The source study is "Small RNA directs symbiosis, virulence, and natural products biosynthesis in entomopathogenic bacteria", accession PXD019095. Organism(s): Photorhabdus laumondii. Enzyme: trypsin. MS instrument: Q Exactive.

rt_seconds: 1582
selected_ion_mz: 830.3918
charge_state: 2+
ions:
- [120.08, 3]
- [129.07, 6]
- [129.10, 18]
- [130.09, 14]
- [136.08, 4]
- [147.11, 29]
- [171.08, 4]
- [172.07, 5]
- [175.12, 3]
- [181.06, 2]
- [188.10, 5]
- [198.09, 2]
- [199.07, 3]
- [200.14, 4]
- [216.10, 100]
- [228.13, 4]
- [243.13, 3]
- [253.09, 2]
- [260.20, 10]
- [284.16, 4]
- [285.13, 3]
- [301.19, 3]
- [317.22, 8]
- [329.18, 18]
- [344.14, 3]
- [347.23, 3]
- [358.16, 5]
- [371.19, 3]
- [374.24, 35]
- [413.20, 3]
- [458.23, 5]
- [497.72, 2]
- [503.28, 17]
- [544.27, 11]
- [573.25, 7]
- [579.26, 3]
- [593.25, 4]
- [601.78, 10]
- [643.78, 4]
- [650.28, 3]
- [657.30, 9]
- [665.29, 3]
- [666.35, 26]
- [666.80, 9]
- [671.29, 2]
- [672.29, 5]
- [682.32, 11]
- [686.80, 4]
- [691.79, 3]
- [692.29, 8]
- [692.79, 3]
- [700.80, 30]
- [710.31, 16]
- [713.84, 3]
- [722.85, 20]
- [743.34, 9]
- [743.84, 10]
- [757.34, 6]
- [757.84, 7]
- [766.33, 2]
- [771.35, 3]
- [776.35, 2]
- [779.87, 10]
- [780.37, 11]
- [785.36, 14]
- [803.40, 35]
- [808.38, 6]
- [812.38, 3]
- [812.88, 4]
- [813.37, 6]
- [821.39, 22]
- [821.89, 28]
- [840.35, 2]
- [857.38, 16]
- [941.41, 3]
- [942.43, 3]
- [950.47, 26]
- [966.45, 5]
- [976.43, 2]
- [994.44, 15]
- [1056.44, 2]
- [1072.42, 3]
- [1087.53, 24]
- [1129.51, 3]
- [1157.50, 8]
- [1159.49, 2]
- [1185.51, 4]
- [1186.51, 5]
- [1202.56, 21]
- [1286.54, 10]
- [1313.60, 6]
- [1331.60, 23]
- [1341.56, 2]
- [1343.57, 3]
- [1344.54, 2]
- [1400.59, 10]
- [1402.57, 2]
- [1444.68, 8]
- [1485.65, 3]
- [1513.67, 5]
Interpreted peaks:
y1 +K 147.11
y2 +I 260.20
y3 +G 317.22
y4 +G 374.24
y5 +E 503.28
y6 +Y 666.35
y7 +H 803.40
y8 +F 950.47
y9 +H 1087.53
y9++ 544.27
y10 +D 1202.56
y10++ 601.78
y11 +E 1331.60
y12 +I 1444.68
y12++ 722.85
y13++ +N 779.87
b2 +TN 216.10
b3 +I 329.18
b4 +E 458.23
b5 +D 573.25
b6 +H 710.31
b7 +F 857.38
b8 +H 994.44
b8++ 497.72
b9 +Y 1157.50
b9++ 579.26
b10 +E 1286.54
b10++ 643.78
b11 +G 1343.57
b11++ 672.29
b12 +G 1400.59
b12++ 700.80
b13 +I 1513.67
b13++ 757.34
y1-H2O 129.10
y1-NH3 130.09
y11-H2O 1313.60
y11-H2O++ 657.30
y12-H2O++ 713.84
y13-NH3++ 771.35
b2-H2O 198.09
b2-NH3 199.07
b7-NH3 840.35
b8-H2O 976.43
b12-H2O++ 691.79
a2 188.10
a3 301.19
a6 682.32
a8 966.45
a9 1129.51
prec-H2O++ 821.39
prec-NH3++ 821.89
int NI-CO 200.14
int NI 228.13
int IE 243.13
int DH 253.09
int HF 285.13
int IED 358.16
imm F 120.08
imm Y 136.08
b13++ isotope 757.84
y13++ isotope 780.37
Putative peptide: TNIEDHFHYEGGIK
Reliability: firm
Other contenders: none close
Modified residues: none
Elemental formula: C74H106N20O24
Precursor error: +0.1 ppm
Intensity explained: 83%
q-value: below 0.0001
Neutral mass: 1658.769 Da
Order not shown by the fragments: none